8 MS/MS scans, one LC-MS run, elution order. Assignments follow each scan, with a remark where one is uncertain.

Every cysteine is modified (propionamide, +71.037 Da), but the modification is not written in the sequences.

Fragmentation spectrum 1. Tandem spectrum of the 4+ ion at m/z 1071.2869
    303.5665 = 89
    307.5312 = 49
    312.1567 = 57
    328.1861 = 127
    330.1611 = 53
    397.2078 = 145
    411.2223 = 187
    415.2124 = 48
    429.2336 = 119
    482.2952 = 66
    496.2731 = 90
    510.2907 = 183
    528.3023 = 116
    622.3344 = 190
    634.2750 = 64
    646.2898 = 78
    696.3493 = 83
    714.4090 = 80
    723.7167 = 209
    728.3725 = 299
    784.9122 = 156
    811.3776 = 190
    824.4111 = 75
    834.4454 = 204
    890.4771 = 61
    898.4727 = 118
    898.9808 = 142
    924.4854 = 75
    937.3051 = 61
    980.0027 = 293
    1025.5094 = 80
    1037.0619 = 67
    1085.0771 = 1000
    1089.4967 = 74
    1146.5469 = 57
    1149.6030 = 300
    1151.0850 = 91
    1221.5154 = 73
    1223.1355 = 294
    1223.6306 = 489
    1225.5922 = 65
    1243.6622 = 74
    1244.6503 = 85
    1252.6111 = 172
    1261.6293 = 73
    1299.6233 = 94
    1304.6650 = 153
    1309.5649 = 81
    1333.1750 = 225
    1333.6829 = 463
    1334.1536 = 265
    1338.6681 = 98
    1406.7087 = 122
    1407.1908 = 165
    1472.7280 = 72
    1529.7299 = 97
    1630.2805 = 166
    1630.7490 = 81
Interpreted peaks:
- y10, 1243.6622
- y10^2+, 622.3344
- y12^2+, 728.3725
- y13^2+, 784.9122
- y14^2+, 834.4454
- y15^2+, 898.4727
- y16^2+, 980.0027
- y18^2+, 1085.0771
- y18^3+, 723.7167
- y19^2+, 1149.6030
- y20^2+, 1223.1355
- y21^2+, 1304.6650
- y22^2+, 1333.1750
- y23^2+, 1406.7087
- y25^2+, 1529.7299
- b3, 328.1861
- b4, 429.2336
- b5, 528.3023
- b9, 924.4854
- b12, 1223.6306
- b13, 1338.6681
- b4-H2O, 411.2223
- b5-H2O, 510.2907
- internal PLGE, 397.2078
- internal PLGEV, 496.2731
- y15^2+ isotope, 898.9808
- y22^2+ isotope, 1333.6829
Peptide candidates: {"VIDTVPLGEVAEDMFGYFEPLYQVIPDMPRPPETFLR selected as M+1": "99%"}
Modified residues: none; Cleavages seen: 18 of 36; Taxon: Bos taurus; Order not shown by the fragments: V1-D3, P6-E9, V10-E12, P20-L21, P26-D27, M28-R37

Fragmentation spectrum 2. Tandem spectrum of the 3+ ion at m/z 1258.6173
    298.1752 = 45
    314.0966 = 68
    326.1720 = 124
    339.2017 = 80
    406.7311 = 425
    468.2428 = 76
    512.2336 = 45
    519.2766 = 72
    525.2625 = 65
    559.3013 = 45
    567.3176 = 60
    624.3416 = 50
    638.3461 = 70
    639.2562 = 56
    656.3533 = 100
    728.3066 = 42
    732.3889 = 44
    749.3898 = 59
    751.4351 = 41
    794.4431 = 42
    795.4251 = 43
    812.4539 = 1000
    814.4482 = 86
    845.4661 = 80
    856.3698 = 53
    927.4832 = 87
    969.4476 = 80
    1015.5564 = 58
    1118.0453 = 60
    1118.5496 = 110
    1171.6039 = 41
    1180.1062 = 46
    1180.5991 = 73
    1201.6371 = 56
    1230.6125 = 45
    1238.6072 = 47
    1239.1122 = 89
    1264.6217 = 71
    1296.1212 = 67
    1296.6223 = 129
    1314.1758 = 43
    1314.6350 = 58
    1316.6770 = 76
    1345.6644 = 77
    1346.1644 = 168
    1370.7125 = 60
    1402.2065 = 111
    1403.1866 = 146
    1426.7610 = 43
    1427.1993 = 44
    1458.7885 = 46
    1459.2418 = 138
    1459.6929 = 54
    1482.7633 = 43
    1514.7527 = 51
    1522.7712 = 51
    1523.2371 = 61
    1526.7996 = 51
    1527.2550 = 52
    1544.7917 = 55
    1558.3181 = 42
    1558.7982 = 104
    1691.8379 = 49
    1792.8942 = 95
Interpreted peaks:
- y5, 559.3013
- y7, 812.4539
- y7^2+, 406.7311
- y8, 927.4832
- y14^2+, 749.3898
- y20^2+, 1118.0453
- y22^2+, 1238.6072
- y23^2+, 1296.1212
- y24^2+, 1345.6644
- y25^2+, 1402.2065
- y27^2+, 1522.7712
- y28^2+, 1558.3181
- b7, 728.3066
- b8, 856.3698
- b9, 969.4476
- b12, 1296.6223
- y7-NH3, 795.4251
- b3-H2O, 314.0966
- b6-H2O, 639.2562
- internal PDL, 326.1720
- internal PDLAQ, 525.2625
- internal PDLAQL, 638.3461
- y20^2+ isotope, 1118.5496
- y22^2+ isotope, 1239.1122
- y24^2+ isotope, 1346.1644
Peptide candidates: {"DSEPDLAQLLVDQIYENAM(+15.99)ITAGLIDDPRPMVGR selected as M+2": "55%", "DSEPDLAQLLVDQ(+0.98)IYENAM(+15.99)ITAGLIDDPRPMVGR selected as M+1": "15%", "DSEPDLAQLLVDQIYEN(+0.98)AM(+15.99)ITAGLIDDPRPMVGR selected as M+1": "15%"}
A deamidated peptide is hard to tell from a heavier isotope of the unmodified one.
Taxon: Bos taurus

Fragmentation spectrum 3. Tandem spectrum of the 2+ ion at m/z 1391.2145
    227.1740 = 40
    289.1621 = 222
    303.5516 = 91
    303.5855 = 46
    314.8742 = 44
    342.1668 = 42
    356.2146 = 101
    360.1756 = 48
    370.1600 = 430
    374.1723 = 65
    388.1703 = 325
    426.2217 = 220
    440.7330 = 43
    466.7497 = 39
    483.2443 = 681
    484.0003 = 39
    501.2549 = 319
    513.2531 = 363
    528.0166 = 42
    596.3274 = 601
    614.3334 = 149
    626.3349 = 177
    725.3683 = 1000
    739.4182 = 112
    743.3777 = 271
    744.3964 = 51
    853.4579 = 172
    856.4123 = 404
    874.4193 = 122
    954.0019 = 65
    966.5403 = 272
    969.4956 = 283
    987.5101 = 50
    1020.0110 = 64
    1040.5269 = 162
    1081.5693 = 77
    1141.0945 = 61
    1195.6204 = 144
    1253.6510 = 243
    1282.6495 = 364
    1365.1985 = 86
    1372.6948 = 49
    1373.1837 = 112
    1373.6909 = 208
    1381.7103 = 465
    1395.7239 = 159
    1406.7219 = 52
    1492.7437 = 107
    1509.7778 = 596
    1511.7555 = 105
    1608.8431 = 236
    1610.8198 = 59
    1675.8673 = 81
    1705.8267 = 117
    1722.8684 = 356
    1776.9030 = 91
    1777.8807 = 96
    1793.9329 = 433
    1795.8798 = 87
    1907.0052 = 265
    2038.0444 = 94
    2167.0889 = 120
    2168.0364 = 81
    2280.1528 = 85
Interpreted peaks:
- y3, 289.1621
- y4, 426.2217
- y5, 513.2531
- y6, 626.3349
- y7, 739.4182
- y8, 853.4579
- y9, 966.5403
- y10, 1081.5693
- y11, 1195.6204
- y12, 1282.6495
- y13, 1395.7239
- y14, 1509.7778
- y15, 1608.8431
- y16, 1722.8684
- y17, 1793.9329
- y18, 1907.0052
- y18^2+, 954.0019
- y14-NH3, 1492.7437
- y17-NH3, 1776.9030
- b12-NH3, 1253.6510
- b17-H2O, 1795.8798
- precursor-NH3^2+, 1381.7103
- internal II, 227.1740
- internal IIE, 356.2146
Peptide candidates: {"GVDVIIEM(+15.99)LANVNLSNDLNLLSHGGR selected as M+2": "90%"}
Modified residues: oxidation on M8; Cleavages seen: 16 of 25; Taxon: Bos taurus; Order not shown by the fragments: G1-M8, G24-R26

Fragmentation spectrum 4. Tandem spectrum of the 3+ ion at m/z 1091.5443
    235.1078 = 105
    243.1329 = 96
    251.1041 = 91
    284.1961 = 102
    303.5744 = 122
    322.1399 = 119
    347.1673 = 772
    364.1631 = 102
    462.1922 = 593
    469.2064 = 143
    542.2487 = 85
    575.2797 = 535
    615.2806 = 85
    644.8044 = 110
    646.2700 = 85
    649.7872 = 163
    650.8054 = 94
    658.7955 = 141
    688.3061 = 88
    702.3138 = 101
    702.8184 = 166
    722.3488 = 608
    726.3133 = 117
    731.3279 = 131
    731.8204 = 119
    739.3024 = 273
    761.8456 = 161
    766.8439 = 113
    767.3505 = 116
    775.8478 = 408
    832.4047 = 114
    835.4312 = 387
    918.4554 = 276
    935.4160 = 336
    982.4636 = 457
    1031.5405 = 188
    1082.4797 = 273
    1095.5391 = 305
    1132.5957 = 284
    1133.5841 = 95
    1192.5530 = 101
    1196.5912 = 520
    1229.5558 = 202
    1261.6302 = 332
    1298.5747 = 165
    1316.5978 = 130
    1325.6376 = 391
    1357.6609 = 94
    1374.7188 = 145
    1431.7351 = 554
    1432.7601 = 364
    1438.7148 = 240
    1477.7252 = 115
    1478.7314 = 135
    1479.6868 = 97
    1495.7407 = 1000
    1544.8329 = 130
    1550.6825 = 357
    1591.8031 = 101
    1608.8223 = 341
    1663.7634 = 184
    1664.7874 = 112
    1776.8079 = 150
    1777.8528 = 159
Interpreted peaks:
- y3, 347.1673
- y4, 462.1922
- y5, 575.2797
- y6, 722.3488
- y7, 835.4312
- y8, 982.4636
- y9, 1095.5391
- y10, 1196.5912
- y11, 1325.6376
- y12, 1438.7148
- y13, 1495.7407
- y14, 1608.8223
- b7, 739.3024
- b9, 935.4160
- b10, 1082.4797
- b11, 1229.5558
- b11^2+, 615.2806
- b12, 1316.5978
- b12^2+, 658.7955
- b14, 1550.6825
- b14^2+, 775.8478
- b15, 1663.7634
- y10-CH4SO, 1132.5957
- y11-CH4SO, 1261.6302
- y12-CH4SO, 1374.7188
- y13-CH4SO, 1431.7351
- y13-H2O, 1477.7252
- y13-NH3, 1478.7314
- y14-CH4SO, 1544.8329
- y14-NH3, 1591.8031
- b12-H2O, 1298.5747
- b12-H2O^2+, 649.7872
- b13-H2O^2+, 731.3279
- b13-NH3^2+, 731.8204
- b14-H2O^2+, 766.8439
- internal FS, 235.1078
- internal LE, 243.1329
- internal SY, 251.1041
- internal ILG, 284.1961
- internal SYA, 322.1399
- internal FSYA, 469.2064
- b14-H2O^2+ isotope, 767.3505
Peptide candidates: {"GSDVEHNPVFFSYAILGLETIM(+15.99)LFIDGDR selected as M+1": "99%"}
Modified residues: oxidation on M22; Cleavages seen: 18 of 28; Taxon: Bos taurus; Order not shown by the fragments: G1-N7, P8-V9, Y13-A14, G27-R29

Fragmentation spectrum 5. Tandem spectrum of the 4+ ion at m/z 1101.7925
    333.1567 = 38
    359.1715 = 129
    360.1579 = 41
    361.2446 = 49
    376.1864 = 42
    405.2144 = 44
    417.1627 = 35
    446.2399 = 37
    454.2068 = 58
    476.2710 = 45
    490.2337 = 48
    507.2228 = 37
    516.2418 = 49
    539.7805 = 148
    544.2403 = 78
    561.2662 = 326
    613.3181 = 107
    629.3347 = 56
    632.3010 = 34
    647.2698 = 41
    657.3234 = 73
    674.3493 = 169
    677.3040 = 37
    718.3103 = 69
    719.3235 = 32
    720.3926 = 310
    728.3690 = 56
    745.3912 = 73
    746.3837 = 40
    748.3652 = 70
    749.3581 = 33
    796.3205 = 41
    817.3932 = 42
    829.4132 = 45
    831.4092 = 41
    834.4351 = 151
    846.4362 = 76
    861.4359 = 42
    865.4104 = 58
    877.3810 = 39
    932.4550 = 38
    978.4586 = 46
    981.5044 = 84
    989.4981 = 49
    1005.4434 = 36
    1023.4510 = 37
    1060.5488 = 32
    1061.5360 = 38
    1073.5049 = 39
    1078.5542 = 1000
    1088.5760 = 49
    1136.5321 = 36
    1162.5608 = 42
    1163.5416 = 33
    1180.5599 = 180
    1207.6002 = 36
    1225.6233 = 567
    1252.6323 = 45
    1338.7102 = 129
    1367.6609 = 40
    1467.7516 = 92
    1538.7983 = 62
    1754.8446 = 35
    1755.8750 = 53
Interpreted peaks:
- y3, 361.2446
- y4, 476.2710
- y6, 720.3926
- y7, 834.4351
- y8, 981.5044
- y9, 1078.5542
- y9^2+, 539.7805
- y10, 1225.6233
- y10^2+, 613.3181
- y11, 1338.7102
- y12, 1467.7516
- y13, 1538.7983
- b3, 376.1864
- b4, 490.2337
- b5, 561.2662
- b6, 674.3493
- b7, 745.3912
- b8, 846.4362
- b11, 1180.5599
- y9-H2O, 1060.5488
- y9-NH3, 1061.5360
- b5-NH3, 544.2403
- b6-NH3, 657.3234
- b8-NH3, 829.4132
- b11-H2O, 1162.5608
- b11-NH3, 1163.5416
- internal FNA, 333.1567
- internal QVM, 359.1715
- internal PFD, 360.1579
- internal YIQ, 405.2144
- internal SEAE, 417.1627
- internal LFNA, 446.2399
- internal PSWTLY, 748.3652
Peptide candidates: {"DLFNAIATGNYPSWTLYIQVMTFSEAEIFPFNPFDLTK selected as M+3": "85%", "something else": "15%"}
Modified residues: none; Cleavages seen: 17 of 37; Taxon: Bos taurus; Order not shown by the fragments: D1-F3, G9-Y11, P12-E25, P33-F34, L36-K38

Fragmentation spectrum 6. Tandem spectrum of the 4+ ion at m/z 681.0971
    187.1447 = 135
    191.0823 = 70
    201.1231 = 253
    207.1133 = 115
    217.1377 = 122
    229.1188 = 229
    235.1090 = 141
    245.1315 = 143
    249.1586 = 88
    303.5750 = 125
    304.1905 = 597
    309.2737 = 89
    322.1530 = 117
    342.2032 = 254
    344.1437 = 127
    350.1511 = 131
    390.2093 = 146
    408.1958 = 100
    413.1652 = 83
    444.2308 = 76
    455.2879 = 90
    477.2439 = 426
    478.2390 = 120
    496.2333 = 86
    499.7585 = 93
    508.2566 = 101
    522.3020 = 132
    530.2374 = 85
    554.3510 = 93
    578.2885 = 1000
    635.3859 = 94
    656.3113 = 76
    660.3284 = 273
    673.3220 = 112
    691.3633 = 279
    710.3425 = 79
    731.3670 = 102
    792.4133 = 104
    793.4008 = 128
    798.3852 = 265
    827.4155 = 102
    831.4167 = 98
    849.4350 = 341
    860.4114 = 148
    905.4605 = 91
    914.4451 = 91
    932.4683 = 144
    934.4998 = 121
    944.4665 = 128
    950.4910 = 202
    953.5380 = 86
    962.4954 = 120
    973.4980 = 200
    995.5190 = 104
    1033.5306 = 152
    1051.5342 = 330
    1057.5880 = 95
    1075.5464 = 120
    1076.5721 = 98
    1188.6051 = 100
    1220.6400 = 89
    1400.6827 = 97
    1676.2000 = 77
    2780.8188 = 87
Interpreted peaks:
- y3, 390.2093
- y4, 477.2439
- y5, 578.2885
- y6, 691.3633
- y7, 792.4133
- y8, 849.4350
- y9, 950.4910
- y10, 1051.5342
- y12, 1400.6827
- b2, 235.1090
- b8, 905.4605
- b9, 962.4954
- b10, 1075.5464
- y8-H2O, 831.4167
- y9-H2O, 932.4683
- y10-H2O, 1033.5306
- b6-H2O, 673.3220
- b9-H2O, 944.4665
- b11-H2O, 1188.6051
- a2, 207.1133
- internal SL, 201.1231
- internal IM-CO, 217.1377
- internal LD, 229.1188
- internal IM, 245.1315
- internal YW-CO, 322.1530
- internal DLL, 342.2032
- internal LDD, 344.1437
- internal YW, 350.1511
- internal MLY, 408.1958
Peptide candidates: {"FSLDDLLTGIMLYWTTGTITSSQR selected as M+2": "99%"}
Modified residues: none; Cleavages seen: 13 of 23; Taxon: Bos taurus; Order not shown by the fragments: F1-S2, L3-T8, M11-L12, Y13-W14, S22-R24

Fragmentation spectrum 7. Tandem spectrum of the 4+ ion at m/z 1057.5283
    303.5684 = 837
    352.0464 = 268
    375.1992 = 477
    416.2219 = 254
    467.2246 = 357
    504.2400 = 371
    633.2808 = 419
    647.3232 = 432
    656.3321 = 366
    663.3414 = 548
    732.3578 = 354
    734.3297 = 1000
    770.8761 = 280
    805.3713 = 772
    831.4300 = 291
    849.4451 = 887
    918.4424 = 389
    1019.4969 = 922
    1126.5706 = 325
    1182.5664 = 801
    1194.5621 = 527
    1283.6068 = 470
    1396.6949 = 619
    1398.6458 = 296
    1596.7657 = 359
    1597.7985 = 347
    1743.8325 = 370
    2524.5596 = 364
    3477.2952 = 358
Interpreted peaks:
- y3, 375.1992
- y4, 504.2400
- y5, 633.2808
- y6, 734.3297
- y7, 805.3713
- y8, 918.4424
- y9, 1019.4969
- y10, 1182.5664
- y11, 1283.6068
- y12, 1396.6949
- y14, 1596.7657
- y15, 1743.8325
- b4, 467.2246
- b6, 663.3414
- b8, 849.4451
- b12^2+, 656.3321
- b7-H2O, 732.3578
- b8-H2O, 831.4300
- b8-H2O^2+, 416.2219
- b11-H2O, 1194.5621
- b12-H2O^2+, 647.3232
Peptide candidates: {"HTDLPVSVFESVIDIINGEATMLFAELTYTLATEEAER selected as M+2": "55%", "HTDLPVSVFESVIDIIN(+0.98)GEATMLFAELTYTLATEEAER selected as M+1": "35%"}
A deamidated peptide is hard to tell from a heavier isotope of the unmodified one.
Taxon: Bos taurus

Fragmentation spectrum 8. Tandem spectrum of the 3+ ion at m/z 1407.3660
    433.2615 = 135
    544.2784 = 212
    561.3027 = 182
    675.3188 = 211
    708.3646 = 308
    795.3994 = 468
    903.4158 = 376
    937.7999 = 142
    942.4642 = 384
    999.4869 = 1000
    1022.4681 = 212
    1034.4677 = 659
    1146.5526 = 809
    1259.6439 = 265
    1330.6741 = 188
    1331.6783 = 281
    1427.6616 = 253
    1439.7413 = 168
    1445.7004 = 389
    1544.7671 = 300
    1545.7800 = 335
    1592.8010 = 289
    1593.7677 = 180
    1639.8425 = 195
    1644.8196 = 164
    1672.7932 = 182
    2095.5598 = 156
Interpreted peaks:
- y5, 561.3027
- y6, 708.3646
- y7, 795.3994
- y8, 942.4642
- y9, 999.4869
- y10, 1146.5526
- y11, 1259.6439
- y12, 1330.6741
- y13, 1445.7004
- y14, 1544.7671
- b9, 1034.4677
- internal PFLGE, 544.2784
- internal PFLGEM, 675.3188
- y12 isotope, 1331.6783
- y14 isotope, 1545.7800
Peptide candidates: {"MDIPFLGEMPPEPMLIDELYELVVDAIFGFSFTGEVR selected as M+3": "90%"}
Modified residues: none; Cleavages seen: 11 of 36; Order not shown by the fragments: M1-M9, P10-V23, T33-R37

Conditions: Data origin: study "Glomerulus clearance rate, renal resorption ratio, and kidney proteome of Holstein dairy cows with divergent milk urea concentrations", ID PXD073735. The analysed material came from Bos taurus. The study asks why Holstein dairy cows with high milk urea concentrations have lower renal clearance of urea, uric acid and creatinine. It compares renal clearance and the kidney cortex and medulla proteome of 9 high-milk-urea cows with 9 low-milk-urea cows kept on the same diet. Sample conditions: strain: German Holstein; material: kidney cortex and medulla; medium: total mixed ration, 15% crude protein. Proteolysis was carried out with trypsin. Spectra were acquired on Q Exactive HF.